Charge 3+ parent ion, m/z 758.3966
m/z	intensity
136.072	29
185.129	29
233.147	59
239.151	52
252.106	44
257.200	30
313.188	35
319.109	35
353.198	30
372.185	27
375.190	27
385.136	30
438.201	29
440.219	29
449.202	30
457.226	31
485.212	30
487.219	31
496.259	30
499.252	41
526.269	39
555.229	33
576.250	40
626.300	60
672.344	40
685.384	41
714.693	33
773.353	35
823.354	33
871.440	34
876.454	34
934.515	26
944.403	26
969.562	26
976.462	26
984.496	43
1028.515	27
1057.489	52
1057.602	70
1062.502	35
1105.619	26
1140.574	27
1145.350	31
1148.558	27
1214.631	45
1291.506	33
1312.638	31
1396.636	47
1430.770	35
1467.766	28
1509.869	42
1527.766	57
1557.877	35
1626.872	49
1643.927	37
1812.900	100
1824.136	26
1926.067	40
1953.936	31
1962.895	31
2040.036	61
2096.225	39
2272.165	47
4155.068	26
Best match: GGHSSSLFGNIKGATIVDALDTL
Assignment confidence: 99%
PTMs: none | Elemental formula: C99H161N27O34 | Calculated monoisotopic mass: 2272.1699 Da | Mass error: -0.9 ppm | Explained intensity: 23% | Bonds covered: 10 of 22 | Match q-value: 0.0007 | Protein: Mannosyl-oligosaccharide 1,2-alpha-mannosidase IA (MAN1A1, P33908) | Location: 226-248 | Neutral mass: 2272.168 Da
Peak assignments: {"b19": 1812.900, "b7": 626.300, "y2": 233.147, "b16": 1527.766, "b11": 1057.489, "b17": 1626.872, "b3": 252.106, "b8": 773.353, "b22-H2O 2+": 1062.502, "b18 2+": 871.440, "b10": 944.403}

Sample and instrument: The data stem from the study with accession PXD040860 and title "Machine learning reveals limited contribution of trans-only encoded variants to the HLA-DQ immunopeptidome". This one is from Homo sapiens. Experimental condition: run type: fraction series; strain: IHW09013; material: HLA-homozygous B lymphoblastoid cells; medium: RPMI with 15% fetal bovine serum and sodium pyruvate; extract: HLA-DQ-bound peptides (SPVL3 antibody affinity eluate); fraction: RP-HPLC fraction 27. Enzyme: none (no digestion step). MS instrument: TripleTOF 5600.